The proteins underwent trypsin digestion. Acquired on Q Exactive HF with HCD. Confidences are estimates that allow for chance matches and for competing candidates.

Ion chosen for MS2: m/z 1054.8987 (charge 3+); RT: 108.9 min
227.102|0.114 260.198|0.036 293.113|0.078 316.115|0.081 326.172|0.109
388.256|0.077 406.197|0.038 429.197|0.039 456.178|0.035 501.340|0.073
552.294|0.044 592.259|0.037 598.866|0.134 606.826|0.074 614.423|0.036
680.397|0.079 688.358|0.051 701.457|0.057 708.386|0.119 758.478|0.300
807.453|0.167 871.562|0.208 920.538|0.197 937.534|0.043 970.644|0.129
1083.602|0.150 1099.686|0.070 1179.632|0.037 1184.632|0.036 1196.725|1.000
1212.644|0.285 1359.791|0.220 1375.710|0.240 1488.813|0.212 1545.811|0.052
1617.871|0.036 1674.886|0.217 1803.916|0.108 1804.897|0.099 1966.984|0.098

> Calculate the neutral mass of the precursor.
3161.674 Da, obtained as 3 × (m/z − 1.00728).

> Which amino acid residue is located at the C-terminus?
Lysine, symbol K.

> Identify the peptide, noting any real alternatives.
{"LMGHLGVVLYEYLGEEYPEVLGSILGALK": "99%"}

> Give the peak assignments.
* 227.102 = PE internal
* 260.198 = y2
* 293.113 = YE internal
* 316.115 = GEE internal
* 326.172 = PEV internal
* 388.256 = y4
* 406.197 = LYE internal
* 429.197 = LGEE internal
* 456.178 = YEY internal
* 501.340 = y5
* 552.294 = b5
* 598.866 = y12^2+
* 606.826 = b11^2+
* 614.423 = y6
* 680.397 = y13^2+
* 688.358 = b12^2+
* 701.457 = y7
* 708.386 = b7
* 758.478 = y8
* 807.453 = b8
* 871.562 = y9
* 920.538 = b9
* 1083.602 = b10
* 1196.725 = y12
* 1212.644 = b11
* 1359.791 = y13
* 1375.710 = b12
* 1545.811 = b14
* 1617.871 = y15

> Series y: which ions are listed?
y2, y4, y5, y6, y7, y8, y9, y12, y13 and y15.

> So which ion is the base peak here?
What appears at m/z 1196.725 is y12, namely the last 12 residues (PEVLGSILGALK), charge 1+.